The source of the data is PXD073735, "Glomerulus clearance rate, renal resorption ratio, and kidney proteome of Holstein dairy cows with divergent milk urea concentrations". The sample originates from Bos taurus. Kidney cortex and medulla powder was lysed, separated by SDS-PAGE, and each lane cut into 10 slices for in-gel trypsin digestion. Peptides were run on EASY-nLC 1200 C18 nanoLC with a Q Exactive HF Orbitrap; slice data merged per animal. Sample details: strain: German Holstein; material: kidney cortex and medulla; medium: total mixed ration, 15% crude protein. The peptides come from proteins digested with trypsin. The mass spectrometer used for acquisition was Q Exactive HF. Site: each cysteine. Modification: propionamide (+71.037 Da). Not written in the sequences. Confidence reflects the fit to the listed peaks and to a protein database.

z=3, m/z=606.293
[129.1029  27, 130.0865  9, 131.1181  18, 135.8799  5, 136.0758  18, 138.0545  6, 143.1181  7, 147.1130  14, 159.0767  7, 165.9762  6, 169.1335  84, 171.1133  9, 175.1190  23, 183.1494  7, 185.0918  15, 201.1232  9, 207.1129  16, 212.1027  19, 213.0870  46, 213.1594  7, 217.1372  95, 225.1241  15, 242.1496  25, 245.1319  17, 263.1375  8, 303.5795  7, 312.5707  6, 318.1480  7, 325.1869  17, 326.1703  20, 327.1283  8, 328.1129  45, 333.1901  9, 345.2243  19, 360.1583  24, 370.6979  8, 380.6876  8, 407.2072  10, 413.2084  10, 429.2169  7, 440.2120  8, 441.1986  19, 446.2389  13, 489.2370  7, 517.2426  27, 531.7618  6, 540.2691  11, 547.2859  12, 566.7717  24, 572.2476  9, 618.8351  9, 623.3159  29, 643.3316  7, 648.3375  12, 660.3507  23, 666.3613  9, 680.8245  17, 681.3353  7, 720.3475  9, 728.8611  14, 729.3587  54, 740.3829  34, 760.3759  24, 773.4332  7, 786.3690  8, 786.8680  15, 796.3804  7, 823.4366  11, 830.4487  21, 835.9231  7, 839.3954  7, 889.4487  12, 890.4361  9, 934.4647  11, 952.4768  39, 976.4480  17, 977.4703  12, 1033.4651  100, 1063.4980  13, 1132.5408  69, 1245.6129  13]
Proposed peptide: IMDPN[Deamidated]IVGSEHYDVAR (high); IMDPNIVGSEHYDVAR at M+1 (very low)
Elemental formula: C78H121N21O27S
Calculated mass: 1815.8461 Da
Explained intensity: 53%
Bonds covered: 12 of 15
Precursor neutral mass: 1815.857 Da
Order taken from the database: I1-M2, S9-E10, Y12-D13
Assignments (first sequence):
  136.0758 Imm-Y
  143.1181 int(VA-CO)
  171.1133 int(VA)
  175.1190 y(1)
  185.0918 int(DP-CO)
  213.0870 int(DP)
  213.1594 int(IV)
  217.1372 a(2)
  245.1319 b(2)
  326.1703 int(PN[Deamidated]I)
  328.1129 int(DPN[Deamidated])
  345.2243 y(3)
  360.1583 b(3)
  380.6876 y(6)++
  441.1986 int(DPN[Deamidated]I)
  517.2426 y(9)++
  566.7717 y(10)++
  572.2476 b(5)
  623.3159 y(5)
  680.8245 y(12)++
  720.3475 y(13)-H2O++
  729.3587 y(13)++
  760.3759 y(6)
  786.3690 b(14)++
  786.8680 y(14)++
  976.4480 y(8)
  1033.4651 y(9)
  1132.5408 y(10)
  1245.6129 y(11)